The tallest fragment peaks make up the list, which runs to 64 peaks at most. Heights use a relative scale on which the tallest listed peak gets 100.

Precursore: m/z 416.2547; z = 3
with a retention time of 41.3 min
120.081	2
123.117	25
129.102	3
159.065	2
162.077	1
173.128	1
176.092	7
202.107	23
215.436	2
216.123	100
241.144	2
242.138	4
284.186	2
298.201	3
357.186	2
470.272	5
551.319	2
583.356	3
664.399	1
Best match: REALLLEFKK
Match confidence: 0.90
Other possibilities: nothing close
Modifications: none
Chemical formula: C58H99N15O15
Monoisotopic mass: 1245.7445 Da
Precursor mass error: -1.8 ppm
Matched intensity: 9%
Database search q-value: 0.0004
Source protein: Small ribosomal subunit protein uS14c (rps14, D1J7A5)
Location: 24-33
Organism: Ectocarpus siliculosus
Measured neutral mass: 1245.742 Da
Order not shown by the fragments: R1-A3, E7-K10
Assigned peaks:
imm F	120.081
y1-H2O	129.102
b3	357.186
b4	470.272
y4	551.319
b5	583.356
y5	664.399

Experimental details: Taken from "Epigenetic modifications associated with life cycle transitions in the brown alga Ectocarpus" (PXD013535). The material is from Ectocarpus siliculosus. The sample: strain: Ec32; material: histones from isolated nuclei; extract: acid-extracted histones, SDS-PAGE gel band, protease digest. Proteins were proteolysed with trypsin. The spectra come from Q Exactive HF-X, and fragmentation was by HCD.